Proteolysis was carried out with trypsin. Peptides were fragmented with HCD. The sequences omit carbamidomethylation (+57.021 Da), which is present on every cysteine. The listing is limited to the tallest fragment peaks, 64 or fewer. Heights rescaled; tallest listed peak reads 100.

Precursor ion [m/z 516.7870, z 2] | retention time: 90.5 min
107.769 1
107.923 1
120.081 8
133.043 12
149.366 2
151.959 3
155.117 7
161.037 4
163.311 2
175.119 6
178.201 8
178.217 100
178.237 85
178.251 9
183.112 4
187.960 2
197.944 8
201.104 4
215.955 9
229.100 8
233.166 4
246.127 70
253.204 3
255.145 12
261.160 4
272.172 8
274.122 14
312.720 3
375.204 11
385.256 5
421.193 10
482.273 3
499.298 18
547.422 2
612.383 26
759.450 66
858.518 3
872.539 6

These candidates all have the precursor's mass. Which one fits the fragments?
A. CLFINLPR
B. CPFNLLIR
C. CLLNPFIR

CLFINLPR, listed as A.

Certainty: 0.99
Assignments: {"y1": 175.119, "y2": 272.172, "y3": 385.256, "y4": 499.298, "y5": 612.383, "y6": 759.450, "y7": 872.539, "b2": 274.122, "b3": 421.193, "y2-NH3": 255.145, "y4-NH3": 482.273, "a1": 133.043, "a2": 246.127, "LF-CO internal": 233.166, "LF internal": 261.160, "FIN internal": 375.204, "imm. F": 120.081}